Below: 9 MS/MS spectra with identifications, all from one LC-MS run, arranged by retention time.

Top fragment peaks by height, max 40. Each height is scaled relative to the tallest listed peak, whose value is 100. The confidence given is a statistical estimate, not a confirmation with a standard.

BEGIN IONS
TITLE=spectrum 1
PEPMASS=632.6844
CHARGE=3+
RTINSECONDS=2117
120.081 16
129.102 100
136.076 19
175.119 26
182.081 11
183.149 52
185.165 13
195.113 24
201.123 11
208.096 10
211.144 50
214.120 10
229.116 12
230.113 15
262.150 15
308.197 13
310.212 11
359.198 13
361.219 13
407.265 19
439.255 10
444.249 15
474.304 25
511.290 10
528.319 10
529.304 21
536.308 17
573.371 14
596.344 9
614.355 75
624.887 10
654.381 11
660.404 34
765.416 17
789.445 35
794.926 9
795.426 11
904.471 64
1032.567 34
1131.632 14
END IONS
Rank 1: PPLVETQVKDESVLVSR
Match confidence: firm, 99%
Competing matches: none found
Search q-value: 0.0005; Order taken from the database: T6-Q7
Ions assigned:
904.471  y8
183.149  internal-PL-CO
211.144  internal-PL
789.445  y7
1032.567  y9
660.404  y6
175.119  y1
474.304  y4
195.113  b2
407.265  b4
765.416  b7
536.308  b5
262.150  y2
230.113  internal-TQ
573.371  y5
1131.632  y10
361.219  y3
308.197  b3
229.116  internal-VE
310.212  internal-PLV
201.123  internal-VE-CO
795.426  y14++ iso1
439.255  internal-PLVE
794.926  y14++

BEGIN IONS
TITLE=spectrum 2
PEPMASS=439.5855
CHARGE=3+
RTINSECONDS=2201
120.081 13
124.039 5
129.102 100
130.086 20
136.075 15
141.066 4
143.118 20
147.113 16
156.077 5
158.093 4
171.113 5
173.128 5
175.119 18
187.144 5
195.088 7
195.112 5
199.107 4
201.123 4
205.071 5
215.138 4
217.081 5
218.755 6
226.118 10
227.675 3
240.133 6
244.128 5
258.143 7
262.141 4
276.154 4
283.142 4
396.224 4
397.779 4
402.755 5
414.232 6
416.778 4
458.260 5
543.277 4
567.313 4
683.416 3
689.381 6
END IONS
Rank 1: AVKDTLGDKIEK
Match confidence: firm, 99%
Competing matches: none found
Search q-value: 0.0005; Order taken from the database: A1-V2, K3-D4, G7-I10
Ions assigned:
129.102  y1-H2O
130.086  y1-NH3
143.118  a2
147.113  y1
258.143  b5++
689.381  y6
414.232  b4
458.260  internal-KDTL
171.113  b2
396.224  b4-H2O
199.107  b4-NH3++
276.154  y2

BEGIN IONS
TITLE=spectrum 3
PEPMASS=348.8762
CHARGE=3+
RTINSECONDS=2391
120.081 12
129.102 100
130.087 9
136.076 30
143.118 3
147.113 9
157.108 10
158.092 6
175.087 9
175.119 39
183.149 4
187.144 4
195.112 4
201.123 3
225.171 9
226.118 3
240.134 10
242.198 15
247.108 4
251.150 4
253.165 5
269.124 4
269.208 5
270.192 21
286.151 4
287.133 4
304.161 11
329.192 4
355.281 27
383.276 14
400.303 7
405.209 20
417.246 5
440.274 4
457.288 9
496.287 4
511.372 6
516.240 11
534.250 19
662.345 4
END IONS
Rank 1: RIIKETER
Match confidence: firm, 99%
Competing matches: none found
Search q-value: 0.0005; Order taken from the database: R1-I2
Ions assigned:
175.119  y1
355.281  a3
270.192  b2
405.209  y3
534.250  y4
242.198  a2
383.276  b3
304.161  y2
516.240  y4-H2O
157.108  y1-H2O
158.092  y1-NH3
511.372  b4
253.165  b2-NH3
286.151  y2-H2O
662.345  y5
287.133  y2-NH3

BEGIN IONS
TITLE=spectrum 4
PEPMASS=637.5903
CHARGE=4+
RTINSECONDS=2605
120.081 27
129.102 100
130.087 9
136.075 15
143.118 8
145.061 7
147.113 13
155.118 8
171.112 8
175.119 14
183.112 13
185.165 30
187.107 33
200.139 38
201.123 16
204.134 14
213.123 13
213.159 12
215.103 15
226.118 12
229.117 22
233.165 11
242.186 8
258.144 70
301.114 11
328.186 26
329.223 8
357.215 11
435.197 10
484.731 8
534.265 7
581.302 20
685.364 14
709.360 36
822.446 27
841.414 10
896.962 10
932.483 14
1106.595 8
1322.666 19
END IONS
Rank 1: SGLVLDVAGGDLKSEANVIQYDRK
Match confidence: good, 90%
Competing matches: none found
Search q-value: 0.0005; Order taken from the database: S1-G2, L5-V7, G9-K13, S14-E15, A16-V18, Y21-R23
Ions assigned:
129.102  y1-H2O
258.144  b3
709.360  y5
822.446  y6
328.186  internal-VLD
581.302  y4
1322.666  y11
136.075  Imm-Y
932.483  y17++
147.113  y1
357.215  b4
301.114  internal-AGGD
435.197  internal-YDR
896.962  y16++
130.087  y1-NH3
1106.595  y9
145.061  b2

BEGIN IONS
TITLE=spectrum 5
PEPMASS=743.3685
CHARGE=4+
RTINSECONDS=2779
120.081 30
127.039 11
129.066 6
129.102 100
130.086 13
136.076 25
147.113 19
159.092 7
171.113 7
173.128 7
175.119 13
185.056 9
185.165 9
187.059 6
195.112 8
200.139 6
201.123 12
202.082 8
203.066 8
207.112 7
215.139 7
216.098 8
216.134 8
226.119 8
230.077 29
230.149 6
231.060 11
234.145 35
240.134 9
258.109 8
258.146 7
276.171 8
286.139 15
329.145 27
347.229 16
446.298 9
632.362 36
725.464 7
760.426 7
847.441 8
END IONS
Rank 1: NDVFKNETLTKEFIVDDDSQGEVISK
Match confidence: good, 90%
Competing matches: none found
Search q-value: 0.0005; Order taken from the database: N1-D2, F4-S19, G21-E22
Ions assigned:
129.102  y1-H2O
632.362  y6
234.145  y2
120.081  Imm-F
230.077  b2
329.145  b3
147.113  y1
347.229  y3
286.139  internal-GEV
130.086  y1-NH3
201.123  internal-IS
231.060  internal-DD
446.298  y4
185.056  internal-DS-H2O
240.134  internal-KE-H2O
216.098  internal-SQ
216.134  y2-H2O
203.066  internal-DS
276.171  internal-FK
202.082  a2
173.128  internal-IS-CO
258.146  internal-KE
760.426  y7
215.139  y4-NH3++
230.149  internal-TK

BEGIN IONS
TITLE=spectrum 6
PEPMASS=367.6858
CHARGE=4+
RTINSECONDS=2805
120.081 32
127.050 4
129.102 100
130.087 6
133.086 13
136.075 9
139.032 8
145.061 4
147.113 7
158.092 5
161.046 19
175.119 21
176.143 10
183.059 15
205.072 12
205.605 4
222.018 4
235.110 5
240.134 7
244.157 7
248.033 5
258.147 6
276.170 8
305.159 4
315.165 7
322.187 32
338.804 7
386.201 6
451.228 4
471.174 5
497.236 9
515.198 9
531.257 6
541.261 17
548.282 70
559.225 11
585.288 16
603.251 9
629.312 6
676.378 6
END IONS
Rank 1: KEGASGDFKPEFR
Match confidence: firm, 99%
Competing matches: none found
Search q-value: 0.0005; Order taken from the database: K1-E2, S5-F8
Ions assigned:
548.282  y4
120.081  Imm-F
322.187  y2
175.119  y1
315.165  b3
240.134  b2-H2O
386.201  b4
258.147  b2
676.378  y5
531.257  y4-NH3
158.092  y1-NH3
305.159  y2-NH3
451.228  y3

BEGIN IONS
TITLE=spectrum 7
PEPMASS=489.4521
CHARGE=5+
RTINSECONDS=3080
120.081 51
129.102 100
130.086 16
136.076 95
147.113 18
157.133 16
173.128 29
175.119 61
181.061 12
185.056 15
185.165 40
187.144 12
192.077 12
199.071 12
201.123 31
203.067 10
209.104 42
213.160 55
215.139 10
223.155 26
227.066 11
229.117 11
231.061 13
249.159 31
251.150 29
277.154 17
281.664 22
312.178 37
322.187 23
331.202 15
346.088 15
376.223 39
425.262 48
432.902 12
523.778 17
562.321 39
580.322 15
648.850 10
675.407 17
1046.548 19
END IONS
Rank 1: VLYLEDDDIAHIANGELHIHR
Match confidence: firm, 99%
Competing matches: none found
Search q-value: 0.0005; Order taken from the database: V1-L2, L4-A10, A13-E16
Ions assigned:
136.076  Imm-Y
175.119  y1
213.160  b2
425.262  y3
209.104  internal-AH
185.165  a2
562.321  y4
376.223  b3
312.178  y2
201.123  internal-DI-CO
249.159  internal-LY-CO
251.150  internal-HI
223.155  internal-HI-CO
322.187  internal-IAH
281.664  y4++
1046.548  y9
277.154  internal-LY
523.778  y9++
675.407  y5
580.322  y10++
346.088  internal-DDD
231.061  internal-DD
432.902  y11+++
229.117  internal-DI
648.850  y11++
203.067  internal-DD-CO

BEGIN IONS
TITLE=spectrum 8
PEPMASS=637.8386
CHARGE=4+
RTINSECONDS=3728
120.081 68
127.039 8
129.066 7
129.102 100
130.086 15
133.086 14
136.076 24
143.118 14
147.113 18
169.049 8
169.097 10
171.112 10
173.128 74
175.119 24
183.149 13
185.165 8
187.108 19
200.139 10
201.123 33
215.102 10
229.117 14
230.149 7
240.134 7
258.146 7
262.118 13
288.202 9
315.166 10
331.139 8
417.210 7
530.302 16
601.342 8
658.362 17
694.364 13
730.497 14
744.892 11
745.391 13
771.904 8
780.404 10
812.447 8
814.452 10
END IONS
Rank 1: SLFNSLIDVATNGEQNDVRVTKK
Match confidence: good, 90%
Competing matches: none found
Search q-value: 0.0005; Order taken from the database: S1-L2, F3-V9, N12-D17, V18-K22
Ions assigned:
129.102  y1-H2O
173.128  a2
120.081  Imm-F
201.123  b2
147.113  y1
130.086  y1-NH3
730.497  y6
694.364  y12++
745.391  y13++ iso1
744.892  y13++
780.404  y14++
315.166  internal-NSL
771.904  y14-NH3++

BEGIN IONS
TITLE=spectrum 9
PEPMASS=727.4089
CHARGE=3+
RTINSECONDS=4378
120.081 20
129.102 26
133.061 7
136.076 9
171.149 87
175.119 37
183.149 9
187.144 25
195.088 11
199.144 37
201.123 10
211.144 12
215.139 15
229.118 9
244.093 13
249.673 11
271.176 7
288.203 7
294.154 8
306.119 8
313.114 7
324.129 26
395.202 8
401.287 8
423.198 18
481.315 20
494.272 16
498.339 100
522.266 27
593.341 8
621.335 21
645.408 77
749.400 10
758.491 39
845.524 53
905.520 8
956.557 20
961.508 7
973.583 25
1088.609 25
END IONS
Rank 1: VVEGHVKETIDQSLFPLLR
Match confidence: firm, 99%
Competing matches: none found
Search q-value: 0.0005; Order taken from the database: E3-H5, K7-I10
Ions assigned:
498.339  y4
171.149  a2
645.408  y5
845.524  y7
758.491  y6
175.119  y1
199.144  b2
522.266  b5
324.129  internal-EGH
973.583  y8
187.144  internal-TI-CO
1088.609  y9
621.335  b6
481.315  y4-NH3
956.557  y8-NH3
120.081  Imm-F
423.198  internal-VEGH
494.272  a5
215.139  internal-TI
244.093  internal-DQ
211.144  internal-PL
249.673  y4++
195.088  internal-GH
201.123  internal-SL
229.118  internal-VE
183.149  internal-PL-CO
306.119  internal-EGH-H2O
593.341  a6
401.287  y3
294.154  internal-GHV
288.203  y2
961.508  b9-H2O
271.176  y2-NH3

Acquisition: Enzyme used for proteolysis: trypsin. Instrument: Q Exactive; fragmentation: HCD.